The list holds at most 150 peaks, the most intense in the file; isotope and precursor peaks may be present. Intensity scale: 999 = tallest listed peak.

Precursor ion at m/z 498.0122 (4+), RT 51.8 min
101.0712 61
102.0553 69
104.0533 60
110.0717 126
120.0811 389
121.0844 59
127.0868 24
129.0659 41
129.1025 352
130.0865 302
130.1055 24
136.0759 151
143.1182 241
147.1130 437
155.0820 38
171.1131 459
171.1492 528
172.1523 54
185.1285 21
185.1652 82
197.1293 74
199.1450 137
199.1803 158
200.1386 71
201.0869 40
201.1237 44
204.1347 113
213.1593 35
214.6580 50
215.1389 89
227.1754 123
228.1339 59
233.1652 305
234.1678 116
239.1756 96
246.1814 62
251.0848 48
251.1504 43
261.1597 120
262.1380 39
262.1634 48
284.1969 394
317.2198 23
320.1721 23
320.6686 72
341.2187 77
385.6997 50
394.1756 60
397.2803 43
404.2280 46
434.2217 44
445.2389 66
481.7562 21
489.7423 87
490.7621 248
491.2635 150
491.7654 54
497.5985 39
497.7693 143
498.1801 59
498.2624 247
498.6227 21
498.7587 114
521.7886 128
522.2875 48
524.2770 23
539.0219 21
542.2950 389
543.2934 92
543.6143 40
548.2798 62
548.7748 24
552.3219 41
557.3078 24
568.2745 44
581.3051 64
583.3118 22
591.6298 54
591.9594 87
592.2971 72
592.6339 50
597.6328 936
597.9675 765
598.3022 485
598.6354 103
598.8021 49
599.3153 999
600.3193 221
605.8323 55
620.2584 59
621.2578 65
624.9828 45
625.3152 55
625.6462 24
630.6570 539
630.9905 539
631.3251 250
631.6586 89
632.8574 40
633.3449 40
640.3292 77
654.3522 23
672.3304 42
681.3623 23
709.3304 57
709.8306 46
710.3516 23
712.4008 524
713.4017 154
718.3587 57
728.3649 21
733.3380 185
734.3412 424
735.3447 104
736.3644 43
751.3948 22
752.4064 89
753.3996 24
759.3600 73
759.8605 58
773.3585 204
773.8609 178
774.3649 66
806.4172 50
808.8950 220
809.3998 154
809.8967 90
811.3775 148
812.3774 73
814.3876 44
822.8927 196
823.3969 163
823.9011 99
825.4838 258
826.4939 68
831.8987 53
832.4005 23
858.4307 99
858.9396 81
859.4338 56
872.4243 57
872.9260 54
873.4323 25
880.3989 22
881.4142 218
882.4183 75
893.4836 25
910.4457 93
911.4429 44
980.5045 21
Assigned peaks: immonium Q 101.0712 | immonium E 102.0553 | immonium F 120.0811 | immonium F isotope 121.0844 | y1-18 129.1025 | y1-17 130.0865 | y1-18 isotope 130.1055 | immonium Y 136.0759 | y1 147.1130 | a2 171.1492 | a2 isotope 172.1523 | b2 199.1450 | y2 246.1814 | y8-18^2 481.7562 | y8^2 490.7621 | y8^2 isotope 491.2635 | y8^2 2nd isotope 491.7654 | y9^2 548.2798 | b9^2 548.7748 | y14^3 597.6328 | y14^3 isotope 597.9675 | y14^3 2nd isotope 598.3022 | y14^3 3rd isotope 598.6354 | y15^3 630.6570 | y15^3 isotope 630.9905 | y15^3 2nd isotope 631.3251 | y15^3 3rd isotope 631.6586 | y11^2 672.3304 | y12^2 736.3644 | b14^2 872.4243 | b14^2 isotope 872.9260 | b14^2 2nd isotope 873.4323 | y7 893.4836
Call: VVYRQFTDSSFREQVK
Confidence: 0.99
Mods: none
Formula: C89H137N25O27
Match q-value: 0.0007
Protein match: Ceruloplasmin (Cp, Q61147)
Residues the ladder does not order: Y3-R4, F6-T7, S10-Q14
Probable co-eluting peptide: AVILGPPGSGK, charge 2, m/z 498.30; its peaks: b2 171.1131 | y2 204.1347 | b3 284.1969 | b4 397.2803 | y5 445.2389 | y6 542.2950 | y7 599.3153 | y8 712.4008 | y9 825.4838

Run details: Sample organism: Mus musculus. The sample: strain: C57BL/10J; extract: SDS lysate, MED FASP LysC and trypsin digest. Proteolytic enzyme: trypsin. Note that the data were acquired on Q Exactive HF with HCD fragmentation.